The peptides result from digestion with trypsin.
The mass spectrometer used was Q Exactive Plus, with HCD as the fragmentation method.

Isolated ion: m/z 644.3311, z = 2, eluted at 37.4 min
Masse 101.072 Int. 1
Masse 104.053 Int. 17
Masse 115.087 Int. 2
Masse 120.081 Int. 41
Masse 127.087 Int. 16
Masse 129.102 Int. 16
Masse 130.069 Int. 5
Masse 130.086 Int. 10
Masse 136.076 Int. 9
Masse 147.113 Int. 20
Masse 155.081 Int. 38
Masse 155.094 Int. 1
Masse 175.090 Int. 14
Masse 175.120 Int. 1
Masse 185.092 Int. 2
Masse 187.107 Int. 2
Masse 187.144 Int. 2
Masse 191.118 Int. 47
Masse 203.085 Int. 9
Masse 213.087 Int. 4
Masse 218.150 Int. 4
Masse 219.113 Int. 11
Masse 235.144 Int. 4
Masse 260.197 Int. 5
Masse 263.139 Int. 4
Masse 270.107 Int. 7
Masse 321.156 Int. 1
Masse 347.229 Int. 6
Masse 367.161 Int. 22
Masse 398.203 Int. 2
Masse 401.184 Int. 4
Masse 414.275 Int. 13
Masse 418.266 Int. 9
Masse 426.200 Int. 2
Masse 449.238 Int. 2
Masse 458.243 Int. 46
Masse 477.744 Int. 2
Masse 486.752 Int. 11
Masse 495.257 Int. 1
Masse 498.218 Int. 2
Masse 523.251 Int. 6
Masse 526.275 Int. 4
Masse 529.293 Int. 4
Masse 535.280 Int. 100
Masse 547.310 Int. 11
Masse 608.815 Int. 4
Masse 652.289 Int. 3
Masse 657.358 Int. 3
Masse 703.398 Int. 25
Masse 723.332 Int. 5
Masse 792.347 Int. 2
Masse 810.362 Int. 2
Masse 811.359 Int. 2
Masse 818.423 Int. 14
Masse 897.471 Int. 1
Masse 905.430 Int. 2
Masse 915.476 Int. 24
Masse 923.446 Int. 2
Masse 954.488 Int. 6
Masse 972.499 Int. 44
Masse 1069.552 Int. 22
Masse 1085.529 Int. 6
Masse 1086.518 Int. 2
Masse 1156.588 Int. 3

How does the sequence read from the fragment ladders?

Precursor m/z 644.3311, charge 2+, neutral mass 1286.648 Da.

y series | from C-terminus | start H2O + H+ (19.018):
y1 147.113: +128.095 = K
y2 260.197: +113.084 = L/I
y3 347.229: +87.032 = S
y4 418.266: +71.037 = A
y5 547.310: +129.044 = E
y? 703.398: +156.088 = a gap consistent with R, or G + V
y? 818.423: +115.025 = D
y? 915.476: +97.053 = P
y? 972.499: +57.023 = G
y? 1069.552: +97.053 = P
Remaining mass between the last y ion and MH+: 218.10 = a gap consistent with A + F

These singly charged ions give only part of the sequence: [218.10 Da]PGPD[156.088 Da]EASLK. Each L may be isoleucine.

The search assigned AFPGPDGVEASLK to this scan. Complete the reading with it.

Gap 218.10 -> AF (218.106)
Gap 156.088 -> GV (156.090)
Whole peptide: calculated 1286.651 Da, measured 1286.648.

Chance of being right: 99%
Assigned peaks: 120.081 = imm F, 127.087 = int PG-CO, 129.102 = y1-H2O+, 130.086 = y1-NH3+, 147.113 = y1+, 155.081 = int PG, 185.092 = int PD-CO, 191.118 = a2+, 213.087 = int PD, 219.113 = b2+, 260.197 = y2+, 270.107 = int GPD, 347.229 = y3+, 367.161 = int PGPD, 418.266 = y4+, 449.238 = y9-H2O++, 458.243 = y9++, 477.744 = y10-H2O++, 486.752 = y10++, 498.218 = int PDGVE, 523.251 = int PGPDGV, 526.275 = y11-H2O++, 529.293 = y5-H2O+, 535.280 = y11++, 547.310 = y5+, 608.815 = y12++, 703.398 = y7+, 818.423 = y8+, 897.471 = y9-H2O+, 915.476 = y9+, 954.488 = y10-H2O+, 972.499 = y10+, 1069.552 = y11+